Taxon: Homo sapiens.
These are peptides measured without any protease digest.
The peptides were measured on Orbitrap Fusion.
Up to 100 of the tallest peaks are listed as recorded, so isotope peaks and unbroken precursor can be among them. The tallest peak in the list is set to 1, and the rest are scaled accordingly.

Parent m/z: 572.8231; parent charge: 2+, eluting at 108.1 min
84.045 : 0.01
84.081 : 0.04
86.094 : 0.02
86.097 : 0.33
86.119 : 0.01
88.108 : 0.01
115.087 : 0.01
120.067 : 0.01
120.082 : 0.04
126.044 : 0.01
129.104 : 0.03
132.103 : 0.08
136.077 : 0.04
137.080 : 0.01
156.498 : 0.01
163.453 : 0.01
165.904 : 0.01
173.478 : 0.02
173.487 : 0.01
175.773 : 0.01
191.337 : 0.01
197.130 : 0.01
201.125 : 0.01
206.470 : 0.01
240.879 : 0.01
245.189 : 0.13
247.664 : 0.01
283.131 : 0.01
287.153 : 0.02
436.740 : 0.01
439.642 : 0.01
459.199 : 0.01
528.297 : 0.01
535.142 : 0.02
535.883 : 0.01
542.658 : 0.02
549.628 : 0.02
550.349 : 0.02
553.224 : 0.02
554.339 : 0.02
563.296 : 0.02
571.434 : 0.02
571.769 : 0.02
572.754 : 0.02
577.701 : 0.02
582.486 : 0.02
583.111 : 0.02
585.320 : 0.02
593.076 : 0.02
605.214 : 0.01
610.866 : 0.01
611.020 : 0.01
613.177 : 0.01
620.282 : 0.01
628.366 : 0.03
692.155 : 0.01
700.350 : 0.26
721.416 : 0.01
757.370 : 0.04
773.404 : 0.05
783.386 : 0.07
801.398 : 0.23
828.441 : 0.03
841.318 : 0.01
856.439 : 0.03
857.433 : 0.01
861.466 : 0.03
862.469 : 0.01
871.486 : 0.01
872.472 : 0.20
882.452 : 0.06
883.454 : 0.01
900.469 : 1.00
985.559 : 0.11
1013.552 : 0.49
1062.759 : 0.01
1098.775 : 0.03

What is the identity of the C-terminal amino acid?
Residue: leucine or isoleucine (L/I).

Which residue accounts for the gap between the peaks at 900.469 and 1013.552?
The separation is 113.083, consistent with leucine or isoleucine (L/I) at residue mass 113.084.

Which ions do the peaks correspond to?
y1 132.103, y2 245.189, b4 528.297, b5 585.320, b6 700.350, b7 801.398, b8 900.469, b9 1013.552, b7-18 783.386, b8-18 882.452, a1 84.045, a2 197.130, a7 773.404, a8 872.472, a9 985.559, internal TV 201.125, L/I immonium 86.097, F immonium 120.082, b8-18 M+1 883.454

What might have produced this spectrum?
(pyro)-QLFRGDTVLL
Est. probability: 0.99

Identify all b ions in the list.
b4, b5, b6, b7, b8 and b9.

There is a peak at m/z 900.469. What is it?
The peak at m/z 900.469 is assigned to b8, which represents the first 8 residues (QLFRGDTV), charge 1+.

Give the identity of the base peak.
m/z 900.469 represents b8, namely the first 8 residues (QLFRGDTV), charge 1+.

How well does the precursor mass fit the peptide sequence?
Expected m/z 572.8217; deviation +2.5 ppm.